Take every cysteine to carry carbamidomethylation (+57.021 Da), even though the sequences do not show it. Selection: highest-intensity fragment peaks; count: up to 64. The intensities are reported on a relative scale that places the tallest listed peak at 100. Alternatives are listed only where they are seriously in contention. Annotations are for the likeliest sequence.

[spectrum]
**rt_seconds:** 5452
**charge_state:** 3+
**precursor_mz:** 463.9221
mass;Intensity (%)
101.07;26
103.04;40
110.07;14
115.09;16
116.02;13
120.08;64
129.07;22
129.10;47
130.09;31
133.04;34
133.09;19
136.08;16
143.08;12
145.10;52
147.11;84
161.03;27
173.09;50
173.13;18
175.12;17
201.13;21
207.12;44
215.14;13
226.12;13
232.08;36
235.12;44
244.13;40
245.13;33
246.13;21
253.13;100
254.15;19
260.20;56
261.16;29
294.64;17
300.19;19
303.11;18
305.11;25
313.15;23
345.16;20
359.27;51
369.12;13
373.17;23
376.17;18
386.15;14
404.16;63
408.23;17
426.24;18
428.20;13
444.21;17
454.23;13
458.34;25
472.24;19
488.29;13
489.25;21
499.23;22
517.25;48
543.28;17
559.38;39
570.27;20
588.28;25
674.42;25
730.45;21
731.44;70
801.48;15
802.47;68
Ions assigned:
147.11,y1 +K
260.20,y2 +I
359.27,y3 +V
458.34,y4 +V
559.38,y5 +T
674.42,y6 +N(+0.98)
731.44,y7 +G
802.47,y8 +A
173.09,b2 +TA
244.13,b3 +A
404.16,b4 +C
517.25,b5 +L
588.28,b6 +A
129.10,y1-H2O
130.09,y1-NH3
226.12,b3-H2O
386.15,b4-H2O
499.23,b5-H2O
570.27,b6-H2O
145.10,a2
376.17,a4
489.25,a5
101.07,AG-CO internal
115.09,AA-CO internal
129.07,AG internal
143.08,AA internal
173.13,TV-CO internal
201.13,TV internal
232.08,AC internal
300.19,TVV internal
303.11,AAC internal
345.16,ACL internal
373.17,GN(+0.98)TV internal
133.04,immonium C(cam)
Candidates:
1. TAACLAAGN(+0.98)TVVIK, secure
Modifications: deamidation on N9 | Calculated mass: 1388.7334 Da | Error: +8.0 ppm | Bond coverage: 12 of 13 | Precursor neutral mass: 1388.744 Da | Order not fixed by the main ion series: T1-A2

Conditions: This one is from Homo sapiens. Sample conditions: method: Q Exactive, LC-MS/MS. Proteins were proteolysed with trypsin. Fragmentation by HCD.